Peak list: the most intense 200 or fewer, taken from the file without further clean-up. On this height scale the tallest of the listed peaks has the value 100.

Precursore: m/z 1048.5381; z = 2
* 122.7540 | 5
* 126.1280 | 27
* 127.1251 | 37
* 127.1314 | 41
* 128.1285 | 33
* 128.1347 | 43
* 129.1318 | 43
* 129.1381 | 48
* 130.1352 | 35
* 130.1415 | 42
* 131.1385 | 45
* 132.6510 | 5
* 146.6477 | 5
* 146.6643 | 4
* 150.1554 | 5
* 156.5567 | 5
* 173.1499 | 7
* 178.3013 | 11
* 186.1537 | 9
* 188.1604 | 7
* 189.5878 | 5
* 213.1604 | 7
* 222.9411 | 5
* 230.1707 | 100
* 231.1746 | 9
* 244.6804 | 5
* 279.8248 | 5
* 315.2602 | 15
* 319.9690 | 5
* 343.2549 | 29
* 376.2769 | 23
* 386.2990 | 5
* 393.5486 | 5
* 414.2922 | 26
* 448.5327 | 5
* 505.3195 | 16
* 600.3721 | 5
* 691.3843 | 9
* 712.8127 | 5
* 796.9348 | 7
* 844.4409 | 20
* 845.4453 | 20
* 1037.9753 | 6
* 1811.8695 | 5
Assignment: [+229.1629]-IAWEDFLGDEADEK[+229.1629] - near certain, 99%
Theoretical neutral mass: 2095.0515 Da; Precursor error: +4.8 ppm; Explained intensity: 84%; From protein: Claudin domain-containing protein 1 (Cldnd1, Q9CQX5); Neutral mass: 2095.062 Da
Fragment annotation: 230.1707 whole tag | 129.1381 tag reporter | 131.1385 tag reporter | 129.1318 tag reporter | 128.1347 tag reporter | 130.1415 tag reporter | 127.1314 tag reporter | 127.1251 tag reporter | 130.1352 tag reporter | 128.1285 tag reporter | 343.2549 b1 | 126.1280 tag reporter | 414.2922 b2 | 376.2769 y1 | 845.4453 b5 iso1 | 844.4409 b5 | 505.3195 y2 | 315.2602 a1 | 231.1746 whole tag iso1 | 691.3843 y4 | 600.3721 b3 | 386.2990 a2

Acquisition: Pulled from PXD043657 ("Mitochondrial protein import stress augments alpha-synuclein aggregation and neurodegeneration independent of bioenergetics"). The sample was sourced from Mus musculus. Sample conditions: material: spinal cord, Triton X-100 insoluble fraction; extract: 0.5% Triton X-100 insoluble fraction. Digestion was done with trypsin. MS used: Orbitrap Fusion Lumos.